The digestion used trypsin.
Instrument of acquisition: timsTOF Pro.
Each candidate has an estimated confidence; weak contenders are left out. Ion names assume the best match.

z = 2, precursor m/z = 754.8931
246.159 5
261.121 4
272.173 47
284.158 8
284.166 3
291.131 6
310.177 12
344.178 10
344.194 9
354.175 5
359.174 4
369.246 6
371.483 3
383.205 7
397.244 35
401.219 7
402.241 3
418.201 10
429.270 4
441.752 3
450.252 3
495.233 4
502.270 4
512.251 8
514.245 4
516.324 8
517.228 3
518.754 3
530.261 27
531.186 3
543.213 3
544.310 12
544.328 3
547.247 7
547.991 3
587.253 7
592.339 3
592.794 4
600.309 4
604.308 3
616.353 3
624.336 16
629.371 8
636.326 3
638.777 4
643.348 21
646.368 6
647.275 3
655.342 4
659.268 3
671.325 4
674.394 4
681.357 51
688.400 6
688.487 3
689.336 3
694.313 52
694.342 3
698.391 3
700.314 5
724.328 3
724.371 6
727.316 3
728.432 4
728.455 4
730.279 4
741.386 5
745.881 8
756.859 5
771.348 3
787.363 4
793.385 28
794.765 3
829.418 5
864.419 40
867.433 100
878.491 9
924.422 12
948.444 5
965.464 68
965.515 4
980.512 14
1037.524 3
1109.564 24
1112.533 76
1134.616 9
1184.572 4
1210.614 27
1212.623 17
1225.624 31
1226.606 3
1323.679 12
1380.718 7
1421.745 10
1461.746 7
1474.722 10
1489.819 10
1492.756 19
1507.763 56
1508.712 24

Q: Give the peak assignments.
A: 246.159 [y2 +AR], 418.201 [y4 +GD], 547.247 [y5 +E], 694.313 [y6 +F], 793.385 [y7 +V], 864.419 [y8 +A], 965.464 [y9 +T], 1112.533 [y10 +F], 1225.624 [y11 +L], 1421.745 [y13 +PV], 284.158 [b3 +SPV], 397.244 [b4 +L], 544.310 [b5 +F], 948.444 [y9-NH3], 604.308 [y11-H2O++], 698.391 [b7-H2O], 369.246 [a4], 745.881 [precursor-H2O++]

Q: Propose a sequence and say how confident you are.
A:
- SPVLFTAVFEGDAR | 0.99

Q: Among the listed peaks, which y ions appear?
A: y2, y4, y5, y6, y7, y8, y9, y10, y11 and y13.